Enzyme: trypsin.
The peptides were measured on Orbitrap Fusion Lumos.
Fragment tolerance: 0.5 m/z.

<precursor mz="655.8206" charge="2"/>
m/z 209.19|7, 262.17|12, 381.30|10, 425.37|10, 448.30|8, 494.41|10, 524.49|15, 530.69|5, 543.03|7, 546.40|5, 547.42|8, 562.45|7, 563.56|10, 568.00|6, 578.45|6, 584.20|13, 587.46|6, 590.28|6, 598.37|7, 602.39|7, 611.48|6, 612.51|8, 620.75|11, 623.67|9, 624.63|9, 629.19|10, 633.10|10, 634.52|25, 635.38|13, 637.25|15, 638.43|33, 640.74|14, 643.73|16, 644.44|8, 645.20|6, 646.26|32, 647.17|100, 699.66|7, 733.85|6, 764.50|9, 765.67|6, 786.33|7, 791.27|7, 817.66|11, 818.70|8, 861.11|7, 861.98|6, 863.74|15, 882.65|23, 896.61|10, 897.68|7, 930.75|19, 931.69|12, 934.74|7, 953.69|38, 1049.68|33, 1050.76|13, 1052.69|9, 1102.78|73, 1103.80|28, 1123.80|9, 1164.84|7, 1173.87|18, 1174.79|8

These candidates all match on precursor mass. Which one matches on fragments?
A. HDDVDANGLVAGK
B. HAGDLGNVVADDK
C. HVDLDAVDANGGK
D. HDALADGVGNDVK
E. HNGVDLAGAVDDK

Select B (HAGDLGNVVADDK).

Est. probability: 99%
Peak identities: 647.17 precursor-H2O++, 1102.78 y11, 1049.68 b11, 1103.80 y11 isotope, 930.75 y9, 1173.87 y12, 863.74 b9, 1050.76 b11 isotope, 931.69 y9 isotope, 262.17 y2, 817.66 y8, 381.30 b4, 494.41 b5, 764.50 b8, 1174.79 y12 isotope, 448.30 y4, 547.42 y5, 1164.84 b12, 543.03 y11-H2O++, 934.74 b10, 209.19 b2, 587.46 y12++